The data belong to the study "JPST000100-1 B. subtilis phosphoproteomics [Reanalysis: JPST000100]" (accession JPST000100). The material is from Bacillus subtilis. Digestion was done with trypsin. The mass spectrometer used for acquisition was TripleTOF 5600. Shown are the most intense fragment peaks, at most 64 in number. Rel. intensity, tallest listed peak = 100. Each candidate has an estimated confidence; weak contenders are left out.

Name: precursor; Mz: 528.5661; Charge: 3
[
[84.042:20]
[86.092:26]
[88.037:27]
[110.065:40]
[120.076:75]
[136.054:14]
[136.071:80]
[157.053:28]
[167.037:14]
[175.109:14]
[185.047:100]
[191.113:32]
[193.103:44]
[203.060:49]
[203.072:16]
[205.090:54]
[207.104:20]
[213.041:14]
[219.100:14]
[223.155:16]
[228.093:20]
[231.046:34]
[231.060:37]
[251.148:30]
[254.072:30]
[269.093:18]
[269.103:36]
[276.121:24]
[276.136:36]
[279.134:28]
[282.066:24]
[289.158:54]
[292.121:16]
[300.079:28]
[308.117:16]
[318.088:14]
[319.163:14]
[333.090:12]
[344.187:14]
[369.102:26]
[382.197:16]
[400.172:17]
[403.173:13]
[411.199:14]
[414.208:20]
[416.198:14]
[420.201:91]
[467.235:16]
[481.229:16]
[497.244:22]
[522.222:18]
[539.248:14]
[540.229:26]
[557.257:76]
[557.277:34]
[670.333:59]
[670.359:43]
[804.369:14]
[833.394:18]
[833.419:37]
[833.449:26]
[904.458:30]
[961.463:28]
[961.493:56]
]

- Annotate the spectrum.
  y3 +GGR at 289.158, y4 +M at 420.201, y5 +H at 557.257, y5++ at 279.134, y6 +L at 670.333, y7 +Y at 833.419, y8 +A at 904.458, y9 +G at 961.463, y9++ at 481.229, b2 +DD at 231.060, b3 +S at 318.088, y4-NH3 at 403.173, y5-NH3 at 540.229, b3-H2O at 300.079, internal YLH at 414.208

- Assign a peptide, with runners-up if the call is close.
  DDSSAFGAYLHMGGR
Assignment confidence: 99%

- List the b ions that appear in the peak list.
  b2 and b3.

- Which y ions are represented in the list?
  y3, y4, y5, y6, y7, y8 and y9.